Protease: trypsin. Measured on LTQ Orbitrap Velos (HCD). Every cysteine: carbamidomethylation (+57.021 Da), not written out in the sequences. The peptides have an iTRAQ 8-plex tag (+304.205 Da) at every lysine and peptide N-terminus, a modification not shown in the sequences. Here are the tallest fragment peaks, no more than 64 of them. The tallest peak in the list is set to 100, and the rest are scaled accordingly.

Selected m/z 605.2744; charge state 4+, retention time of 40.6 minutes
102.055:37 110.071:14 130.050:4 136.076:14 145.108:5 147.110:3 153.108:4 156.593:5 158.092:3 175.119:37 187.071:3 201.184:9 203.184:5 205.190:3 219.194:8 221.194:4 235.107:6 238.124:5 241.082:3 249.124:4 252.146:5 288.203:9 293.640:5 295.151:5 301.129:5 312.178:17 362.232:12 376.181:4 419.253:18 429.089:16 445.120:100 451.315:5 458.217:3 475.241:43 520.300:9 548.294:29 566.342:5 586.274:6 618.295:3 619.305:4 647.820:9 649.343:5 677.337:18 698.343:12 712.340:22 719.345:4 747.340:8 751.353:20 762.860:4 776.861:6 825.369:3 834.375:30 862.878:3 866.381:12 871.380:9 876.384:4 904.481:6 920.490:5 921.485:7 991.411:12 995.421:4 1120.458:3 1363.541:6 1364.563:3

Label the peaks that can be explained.
y1 at 175.12, y2 at 312.18, y2^2 at 156.59, y3 at 475.24, y3^2 at 238.12, y5 at 751.35, y5^2 at 376.18, y6 at 866.38, y7 at 995.42, y14^2 at 871.38, b1 at 362.23, b2 at 419.25, b3 at 548.29, b4 at 677.34, b9^2 at 619.31, b10^2 at 647.82, b11^2 at 712.34, b12^2 at 776.86, b13^2 at 834.38, y1-17 at 158.09, y2-17 at 295.15, y3-17 at 458.22, y4-18 at 586.27, y4-18^2 at 293.64, y14-17^2 at 862.88, y16-18^2 at 991.41, b13-18^2 at 825.37, a3 at 520.30, a4 at 649.34, internal-GE at 187.07, internal-YH at 301.13, internal-PGRSYG at 618.30, imm(E) at 102.06, imm(H) at 110.07, imm(Y) at 136.08

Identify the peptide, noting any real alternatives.
GGEEPGRSYGEEDFEYHR
ID confidence: 99%

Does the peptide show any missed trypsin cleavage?
The enzyme failed to cut after R7, giving a count of 1.

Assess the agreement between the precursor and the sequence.
Since the calculated m/z is 605.2779, the error works out to -5.9 ppm.

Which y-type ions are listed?
y1, y2, y3, y5, y6, y7 and y14.